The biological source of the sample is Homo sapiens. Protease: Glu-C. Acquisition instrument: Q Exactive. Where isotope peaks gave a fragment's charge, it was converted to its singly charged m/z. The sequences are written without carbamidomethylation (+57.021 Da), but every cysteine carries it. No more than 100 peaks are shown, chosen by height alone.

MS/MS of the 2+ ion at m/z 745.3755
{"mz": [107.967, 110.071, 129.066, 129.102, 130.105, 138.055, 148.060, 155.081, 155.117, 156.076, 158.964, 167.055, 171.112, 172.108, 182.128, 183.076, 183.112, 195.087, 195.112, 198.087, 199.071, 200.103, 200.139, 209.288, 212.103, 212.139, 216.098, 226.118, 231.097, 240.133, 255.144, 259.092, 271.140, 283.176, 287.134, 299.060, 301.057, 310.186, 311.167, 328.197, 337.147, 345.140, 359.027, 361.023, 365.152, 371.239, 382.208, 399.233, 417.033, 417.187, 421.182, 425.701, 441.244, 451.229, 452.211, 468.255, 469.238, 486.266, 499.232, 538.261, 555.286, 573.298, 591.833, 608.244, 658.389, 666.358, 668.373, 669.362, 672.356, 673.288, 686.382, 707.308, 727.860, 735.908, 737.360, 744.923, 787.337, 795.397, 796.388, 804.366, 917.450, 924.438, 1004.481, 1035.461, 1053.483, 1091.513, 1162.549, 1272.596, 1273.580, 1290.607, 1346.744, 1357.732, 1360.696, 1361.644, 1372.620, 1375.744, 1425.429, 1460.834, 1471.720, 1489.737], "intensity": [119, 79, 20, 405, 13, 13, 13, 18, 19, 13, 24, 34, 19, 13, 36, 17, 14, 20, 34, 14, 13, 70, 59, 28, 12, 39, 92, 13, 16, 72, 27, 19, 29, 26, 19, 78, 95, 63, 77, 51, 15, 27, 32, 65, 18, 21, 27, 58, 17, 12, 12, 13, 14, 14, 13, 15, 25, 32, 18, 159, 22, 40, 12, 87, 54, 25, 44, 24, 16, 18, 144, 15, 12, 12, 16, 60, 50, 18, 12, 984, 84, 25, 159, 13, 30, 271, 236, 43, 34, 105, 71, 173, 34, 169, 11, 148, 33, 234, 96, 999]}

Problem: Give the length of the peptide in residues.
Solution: Residue count: 14.

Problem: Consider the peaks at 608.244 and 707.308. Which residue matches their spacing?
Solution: The spacing comes out at 99.064. That corresponds to valine (V), residue mass 99.068.

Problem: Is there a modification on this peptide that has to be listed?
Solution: Negative.

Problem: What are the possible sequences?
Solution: {"KAQASSIPVGSRCE": "99%"}

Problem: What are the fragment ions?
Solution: 148.060 -> y1, 172.108 -> internal AQ-28, 182.128 -> b2-18, 183.112 -> b2-17, 200.103 -> internal AQ, 200.139 -> b2, 271.140 -> internal AQA, 287.134 -> internal QAS, 310.186 -> b3-18, 311.167 -> b3-17, 328.197 -> b3, 371.239 -> a4, 382.208 -> b4-17, 399.233 -> b4, 468.255 -> b5-18, 469.238 -> b5-17, 486.266 -> b5, 555.286 -> b6-18, 573.298 -> b6, 591.833 -> b12^2+, 608.244 -> y5, 658.389 -> a7, 668.373 -> b7-18, 669.362 -> b7-17, 686.382 -> b7, 707.308 -> y6, 787.337 -> y7-17, 804.366 -> y7, 917.450 -> y8, 1004.481 -> y9, 1091.513 -> y10, 1162.549 -> y11, 1272.596 -> y12-18, 1273.580 -> y12-17, 1290.607 -> y12, 1361.644 -> y13, 1489.737 -> p

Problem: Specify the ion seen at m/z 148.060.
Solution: The peak at m/z 148.060 is y1: the last residue (E), charge 1+.

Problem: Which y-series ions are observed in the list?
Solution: y1, y5, y6, y7, y8, y9, y10, y11, y12 and y13.

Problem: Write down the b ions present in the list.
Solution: b2, b3, b4, b5, b6, b7 and b12.